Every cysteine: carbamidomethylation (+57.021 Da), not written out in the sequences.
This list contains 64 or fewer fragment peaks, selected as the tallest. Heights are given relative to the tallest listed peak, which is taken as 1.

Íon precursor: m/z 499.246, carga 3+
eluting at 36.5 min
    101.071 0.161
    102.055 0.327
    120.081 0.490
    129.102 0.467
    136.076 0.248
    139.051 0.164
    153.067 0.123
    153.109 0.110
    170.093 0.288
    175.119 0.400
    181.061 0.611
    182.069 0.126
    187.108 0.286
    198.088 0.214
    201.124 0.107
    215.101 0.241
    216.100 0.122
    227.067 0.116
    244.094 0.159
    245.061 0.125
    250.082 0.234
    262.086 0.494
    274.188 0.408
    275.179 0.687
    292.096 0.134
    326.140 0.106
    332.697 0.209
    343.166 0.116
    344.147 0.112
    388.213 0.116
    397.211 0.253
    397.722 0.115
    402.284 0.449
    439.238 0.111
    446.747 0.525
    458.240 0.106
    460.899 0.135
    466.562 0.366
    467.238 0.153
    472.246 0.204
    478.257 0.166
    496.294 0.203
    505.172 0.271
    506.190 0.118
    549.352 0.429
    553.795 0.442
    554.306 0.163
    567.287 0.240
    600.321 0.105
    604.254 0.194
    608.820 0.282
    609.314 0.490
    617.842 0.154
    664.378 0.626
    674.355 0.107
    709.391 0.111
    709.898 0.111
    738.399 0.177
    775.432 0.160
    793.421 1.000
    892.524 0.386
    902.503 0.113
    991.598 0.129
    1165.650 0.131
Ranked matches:
1) NM[Oxidation]QDVVEDFKVR	secure, 99%
Modifications: oxidation on M2
Formula: C63H102N18O22S
Monoisotopic mass: 1494.7137 Da
Intensity explained: 56%
Backbone bonds with an ion: 10 of 11
Protein: Keratin, type II cytoskeletal 75 (KRT75, O95678)
Protein positions: 227-238
Protein's organism: Homo sapiens
Matched peaks: {"Imm-Q": 101.071, "Imm-E": 102.055, "Imm-F": 120.081, "y1": 175.119, "int(DV-CO)": 187.108, "b2-CH4SO": 198.088, "int(DV)": 215.101, "int(QD-CO)": 216.100, "int(QD)": 244.094, "b2-NH3": 245.061, "b2": 262.086, "y2": 274.188, "y4²⁺": 275.179, "int(VED)": 344.147, "y6-H2O²⁺": 388.213, "y6²⁺": 397.211, "y3": 402.284, "y7²⁺": 446.747, "b4": 505.172, "y4": 549.352, "y9²⁺": 553.795, "y10-H2O²⁺": 608.820, "y10-NH3²⁺": 609.314, "y5": 664.378, "y6": 793.421}

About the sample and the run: The sample was obtained from Homo sapiens. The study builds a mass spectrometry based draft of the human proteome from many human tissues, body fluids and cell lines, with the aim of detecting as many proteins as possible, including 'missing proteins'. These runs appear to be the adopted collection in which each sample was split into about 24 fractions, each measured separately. Digestion: trypsin. Fragment ions were generated by HCD.